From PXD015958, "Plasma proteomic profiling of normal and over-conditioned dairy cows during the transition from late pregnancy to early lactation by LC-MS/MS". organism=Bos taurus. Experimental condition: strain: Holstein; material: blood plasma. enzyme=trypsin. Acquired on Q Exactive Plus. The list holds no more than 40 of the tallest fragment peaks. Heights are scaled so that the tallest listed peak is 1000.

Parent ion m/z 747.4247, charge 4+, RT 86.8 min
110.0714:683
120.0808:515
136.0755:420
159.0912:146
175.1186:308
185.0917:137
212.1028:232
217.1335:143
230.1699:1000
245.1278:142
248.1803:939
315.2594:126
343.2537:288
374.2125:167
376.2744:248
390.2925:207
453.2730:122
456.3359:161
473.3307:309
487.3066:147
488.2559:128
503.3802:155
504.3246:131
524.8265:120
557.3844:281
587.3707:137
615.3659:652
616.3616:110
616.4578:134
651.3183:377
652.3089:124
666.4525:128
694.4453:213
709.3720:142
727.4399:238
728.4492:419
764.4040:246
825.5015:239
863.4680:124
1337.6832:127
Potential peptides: {"[TMT6plex]-LSGQLPSPSK[TMT6plex]PVPFTEVLYNAQR": 0.99}
Calculated mass: 2985.6693 Da; Matched intensity: 57%; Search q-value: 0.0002; Protein: Protein HP-20 homolog (Q2KIT0); Organism: Bos taurus; Observed mass: 2985.670 Da; Order taken from the database: S2-G3, S7-K10, P11-V12, P13-E16, A21-Q22
Explained peaks:
m/z 120.08: imm. F
m/z 136.08: imm. Y
m/z 175.12: y1
m/z 185.09: internal PS
m/z 217.13: internal PF-CO
m/z 230.17: tag ion
m/z 245.13: internal PF
m/z 315.26: a1
m/z 343.25: b1
m/z 374.21: y3
m/z 487.31: b3
m/z 488.26: y4
m/z 587.37: a4
m/z 615.37: b4
m/z 651.32: y5
m/z 727.44: b10(2+)
m/z 728.45: b5
m/z 764.40: y6
m/z 825.50: b6
m/z 863.47: y7
m/z 1337.68: y11